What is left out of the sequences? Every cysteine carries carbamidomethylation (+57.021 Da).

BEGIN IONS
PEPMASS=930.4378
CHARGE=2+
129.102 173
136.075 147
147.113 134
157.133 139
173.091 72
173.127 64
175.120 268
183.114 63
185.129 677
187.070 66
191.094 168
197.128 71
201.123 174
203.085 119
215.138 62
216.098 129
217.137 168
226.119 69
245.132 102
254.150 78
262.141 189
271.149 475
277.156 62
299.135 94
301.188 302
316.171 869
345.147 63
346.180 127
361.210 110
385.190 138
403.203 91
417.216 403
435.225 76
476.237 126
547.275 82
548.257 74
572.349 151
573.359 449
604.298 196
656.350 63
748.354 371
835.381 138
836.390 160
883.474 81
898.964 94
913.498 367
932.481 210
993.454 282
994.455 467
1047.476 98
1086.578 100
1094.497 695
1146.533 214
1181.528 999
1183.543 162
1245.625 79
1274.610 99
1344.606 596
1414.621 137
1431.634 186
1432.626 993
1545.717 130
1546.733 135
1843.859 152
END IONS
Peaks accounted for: 129.10 = y1-H2O, 136.08 = imm Y, 147.11 = y1, 157.13 = a2, 183.11 = internal LS-H2O, 185.13 = b2, 187.07 = internal AD, 201.12 = internal LS, 203.09 = internal AM, 216.10 = internal SGA, 217.14 = internal ML-CO, 245.13 = internal ML, 262.14 = y2, 316.17 = b3, 361.21 = y3, 403.20 = internal AMLS, 476.24 = y4, 547.28 = y5, 604.30 = y6, 748.35 = y8, 835.38 = y9, 993.45 = y11, 1094.50 = y12, 1181.53 = y13, 1344.61 = y14, 1414.62 = y15-NH3, 1431.63 = y15
First choice: IAMLSYSTGTSGSGADVDK
P(correct): 0.99
Modifications: none
Monoisotopic mass: 1858.8619 Da
Explained intensity: 51%
From protein: Phosphate acetyltransferase (pta, A0ABY3YY03)
Taxon: Streptomyces rimosus

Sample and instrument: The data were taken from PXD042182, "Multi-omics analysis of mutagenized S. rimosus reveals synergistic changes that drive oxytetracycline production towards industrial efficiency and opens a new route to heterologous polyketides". The sample is from Streptomyces rimosus subsp. rimosus. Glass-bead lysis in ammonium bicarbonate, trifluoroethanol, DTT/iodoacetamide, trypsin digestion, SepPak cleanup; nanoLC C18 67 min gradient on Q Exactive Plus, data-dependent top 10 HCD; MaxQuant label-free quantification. Proteolysis: trypsin. Peaks come from MaxQuant's processed lists, in which most multiply charged fragments are given as 1+.